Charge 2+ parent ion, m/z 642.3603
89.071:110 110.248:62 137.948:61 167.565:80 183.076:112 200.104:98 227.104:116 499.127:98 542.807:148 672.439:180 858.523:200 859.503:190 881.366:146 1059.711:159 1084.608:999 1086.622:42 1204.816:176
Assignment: AQPEWSIALLR [strong, 90%]
Modified residues: none; Theoretical neutral mass: 1282.7034 Da; Cleavages seen: 3 of 10; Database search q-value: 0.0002; Measured neutral mass: 1282.706 Da
Fragment assignments:
672.439	y6
858.523	y7
1084.608	y9
542.807	y9^2+
200.104	b2
183.076	b2-NH3
227.104	int(PE)

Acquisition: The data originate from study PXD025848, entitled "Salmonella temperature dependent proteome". The sample was obtained from Salmonella enterica subsp. enterica serovar Typhimurium str. 14028S. Late-log cells lysed in 9.3 M urea; DTT reduction, iodoacetamide alkylation, LysC/trypsin digestion; nano-LC on PepMap C18 (50 cm, 180 min gradient) with Q Exactive Plus, data-dependent MS/MS, label-free quantification. Sample conditions: strain: 14028s (NCTC 12023); genotype: wild type; material: whole cell lysate; treatment: growth temperature 20 °C; medium: LB medium. Protein digestion was performed with trypsin.